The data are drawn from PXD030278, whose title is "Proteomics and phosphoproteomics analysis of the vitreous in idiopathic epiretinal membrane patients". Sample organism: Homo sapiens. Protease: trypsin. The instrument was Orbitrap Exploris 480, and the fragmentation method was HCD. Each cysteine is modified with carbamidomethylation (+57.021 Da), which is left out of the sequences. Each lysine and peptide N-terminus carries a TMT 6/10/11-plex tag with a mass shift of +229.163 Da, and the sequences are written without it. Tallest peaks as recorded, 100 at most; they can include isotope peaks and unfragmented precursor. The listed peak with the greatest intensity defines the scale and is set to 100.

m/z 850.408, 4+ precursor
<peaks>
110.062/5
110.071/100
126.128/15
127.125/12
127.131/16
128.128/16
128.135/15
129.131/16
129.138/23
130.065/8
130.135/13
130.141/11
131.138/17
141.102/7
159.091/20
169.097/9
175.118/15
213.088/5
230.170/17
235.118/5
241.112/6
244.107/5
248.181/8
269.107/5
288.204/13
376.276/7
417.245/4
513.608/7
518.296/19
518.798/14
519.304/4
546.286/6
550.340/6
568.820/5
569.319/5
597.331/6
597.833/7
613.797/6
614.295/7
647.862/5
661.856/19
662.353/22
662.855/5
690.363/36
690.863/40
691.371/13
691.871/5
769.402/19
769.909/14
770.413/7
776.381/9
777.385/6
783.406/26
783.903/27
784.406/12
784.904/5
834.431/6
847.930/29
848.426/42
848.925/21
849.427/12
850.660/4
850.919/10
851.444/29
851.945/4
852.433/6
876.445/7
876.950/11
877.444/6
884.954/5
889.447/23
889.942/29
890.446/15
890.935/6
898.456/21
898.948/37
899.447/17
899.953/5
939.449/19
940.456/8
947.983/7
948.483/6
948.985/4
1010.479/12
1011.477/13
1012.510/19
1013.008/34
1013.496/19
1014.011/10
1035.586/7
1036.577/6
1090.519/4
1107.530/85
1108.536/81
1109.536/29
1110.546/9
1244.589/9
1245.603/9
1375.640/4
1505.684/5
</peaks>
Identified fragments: 175.118 y1 +R; 288.204 y2 +L; 417.245 y3 +E; 546.286 y4 +E; 776.381 y6 +TE; 939.449 y7 +Y; 1010.479 y8 +A; 1107.530 y9 +P; 1244.589 y10 +H; 1375.640 y11 +M; 1035.586 b5; 518.296 b5++; 568.820 b6++ +T; 597.331 b7++ +G; 661.856 b8++ +E; 690.363 b9++ +G; 783.406 b10++ +W; 847.930 b11++ +E; 898.456 b12++ +T; 947.983 b13++ +V; 1012.510 b14++ +E; 1090.519 y9-NH3; 613.797 y10-H2O++; 614.295 y10-NH3++; 889.447 b12-H2O++; 889.942 b12-NH3++; 141.102 internal PA-CO; 169.097 internal PA; 235.118 internal HP; 241.112 internal MH-CO; 244.107 internal GW; 269.107 internal MH; 110.071 imm. H; 159.091 imm. W; 230.170 whole tag; 126.128 reporter ion; 127.125 reporter ion; 127.131 reporter ion; 128.128 reporter ion; 128.135 reporter ion; 129.131 reporter ion; 129.138 reporter ion; 130.135 reporter ion; 130.141 reporter ion; 131.138 reporter ion; 518.798 b5++ 13C; 519.304 b5++ 13C2; 569.319 b6++ 13C; 597.833 b7++ 13C; 662.353 b8++ 13C; 662.855 b8++ 13C2; 690.863 b9++ 13C; 777.385 y6 13C; 783.903 b10++ 13C; 784.406 b10++ 13C2; 784.904 b10++ 13C3; 848.426 b11++ 13C; 848.925 b11++ 13C2; 849.427 b11++ 13C3; 890.446 b12-NH3++ 13C; 940.456 y7 13C; 948.483 b13++ 13C; 948.985 b13++ 13C2; 1011.477 y8 13C; 1013.008 b14++ 13C; 1108.536 y9 13C; 1109.536 y9 13C2; 1110.546 y9 13C3; 1245.603 y10 13C
Potential peptides: {"KEFGDTGEGWETVEMHPAYTEEELR": 0.99}
Modified residues: only the fixed ones
Monoisotopic mass: 3397.6178 Da
Share of listed intensity explained: 80%
Cleavages seen: 19 of 24
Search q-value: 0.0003
Organism: Homo sapiens